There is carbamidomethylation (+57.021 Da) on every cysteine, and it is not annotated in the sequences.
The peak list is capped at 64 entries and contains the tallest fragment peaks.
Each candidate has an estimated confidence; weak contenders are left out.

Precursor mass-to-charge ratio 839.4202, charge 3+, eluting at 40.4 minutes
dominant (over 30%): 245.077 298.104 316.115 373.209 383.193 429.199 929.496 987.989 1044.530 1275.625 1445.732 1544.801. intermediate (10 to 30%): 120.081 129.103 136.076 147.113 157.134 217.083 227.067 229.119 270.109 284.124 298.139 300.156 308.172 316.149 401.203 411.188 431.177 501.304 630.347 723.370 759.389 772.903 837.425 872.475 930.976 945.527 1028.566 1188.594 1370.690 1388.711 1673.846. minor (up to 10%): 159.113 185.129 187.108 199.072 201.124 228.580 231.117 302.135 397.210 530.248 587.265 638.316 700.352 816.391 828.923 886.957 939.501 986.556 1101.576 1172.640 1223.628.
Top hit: EDALLDSVEVGLSCVGLEEKPEK
Probability: 99%
Modifications: only the fixed ones | Chemical formula: C107H178N26O41S | Error: +1.0 ppm | Intensity explained: 82% | From protein: Pericentrin (PCNT, O95613) | Location: 550-572 | Taxon: Homo sapiens | Residues whose order the peaks leave open: E1-D2, D6-S7, P21-E22
Assigned peaks: y1 = 147.113 | y3 = 373.209 | y3(2+) = 187.108 | y4 = 501.304 | y5 = 630.347 | y6 = 759.389 | y7 = 872.475 | y8 = 929.496 | y9 = 1028.566 | y10 = 1188.594 | y11 = 1275.625 | y11(2+) = 638.316 | y12 = 1388.711 | y13 = 1445.732 | y13(2+) = 723.370 | y14 = 1544.801 | y14(2+) = 772.903 | y15 = 1673.846 | y15(2+) = 837.425 | y16(2+) = 886.957 | y18(2+) = 987.989 | y19(2+) = 1044.530 | b2 = 245.077 | b3 = 316.115 | b4 = 429.199 | y1-H2O = 129.103 | y12-H2O = 1370.690 | b2-H2O = 227.067 | b3-H2O = 298.104 | b4-H2O = 411.188 | a2 = 217.083 | a4 = 401.203 | AL-CO internal = 157.134 | AL internal = 185.129 | LS internal = 201.124 | LD internal = 229.119 | DSV-H2O internal = 284.124 | LDS-H2O internal = 298.139 | DAL internal = 300.156 | DSV internal = 302.135 | LDS internal = 316.149 | DSVE internal = 431.177

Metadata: Source species: Homo sapiens. Cleaved with trypsin. Setup: Orbitrap Exploris 480, HCD.